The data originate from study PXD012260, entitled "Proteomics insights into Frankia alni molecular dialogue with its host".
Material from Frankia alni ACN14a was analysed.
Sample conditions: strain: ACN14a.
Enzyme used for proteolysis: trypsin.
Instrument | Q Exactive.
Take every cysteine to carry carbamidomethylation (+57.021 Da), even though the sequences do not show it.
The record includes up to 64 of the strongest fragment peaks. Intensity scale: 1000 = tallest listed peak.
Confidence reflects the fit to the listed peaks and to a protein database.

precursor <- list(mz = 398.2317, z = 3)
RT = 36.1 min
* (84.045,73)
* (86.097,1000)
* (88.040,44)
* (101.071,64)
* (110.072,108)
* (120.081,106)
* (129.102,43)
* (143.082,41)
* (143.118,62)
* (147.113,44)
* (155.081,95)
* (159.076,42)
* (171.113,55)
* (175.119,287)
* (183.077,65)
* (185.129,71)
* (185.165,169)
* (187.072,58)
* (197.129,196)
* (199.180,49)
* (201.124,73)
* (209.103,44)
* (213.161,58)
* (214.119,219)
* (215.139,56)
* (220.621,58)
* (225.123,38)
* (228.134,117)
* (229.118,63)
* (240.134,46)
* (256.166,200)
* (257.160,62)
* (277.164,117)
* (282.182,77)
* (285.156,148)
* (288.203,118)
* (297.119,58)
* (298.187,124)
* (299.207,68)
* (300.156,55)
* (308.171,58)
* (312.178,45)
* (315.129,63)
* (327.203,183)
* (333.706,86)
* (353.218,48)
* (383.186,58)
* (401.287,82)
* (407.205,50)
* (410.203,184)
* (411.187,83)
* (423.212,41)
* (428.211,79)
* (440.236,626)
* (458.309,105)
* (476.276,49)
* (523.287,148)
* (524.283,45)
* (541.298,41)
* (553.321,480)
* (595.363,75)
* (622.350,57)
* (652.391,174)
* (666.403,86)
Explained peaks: 175.12 [y1+ +R] | 312.18 [y2+ +H] | 440.24 [y4+ +GA] | 220.62 [y4++] | 553.32 [y5+ +L] | 277.16 [y5++] | 652.39 [y6+ +V] | 315.13 [b3+ +QAD] | 428.21 [b4+ +L] | 541.30 [b5+ +I] | 423.21 [y4-NH3+] | 183.08 [b2-NH3+] | 297.12 [b3-H2O+] | 410.20 [b4-H2O+] | 411.19 [b4-NH3+] | 523.29 [b5-H2O+] | 622.35 [b6-H2O+] | 101.07 [a1+] | 143.12 [int. LG-CO] | 159.08 [int. AD-CO] | 171.11 [int. LG] | 185.17 [int. IV-CO] | 187.07 [int. AD] | 201.12 [int. DL-CO] | 209.10 [int. AH] | 213.16 [int. IV] | 229.12 [int. DL] | 300.16 [int. ADL] | 84.05 [imm Q-NH3] | 86.10 [imm L/I] | 88.04 [imm D] | 110.07 [imm H]
Best hit: QADLIVLGAHR
ID confidence: confident
Molecular formula: C52H89N17O15
Calculated mass: 1191.6724 Da
Error: +0.7 ppm
Explained intensity: 62%
From protein: Universal stress protein (uspA, Q0RSF9)
Measured neutral mass: 1191.673 Da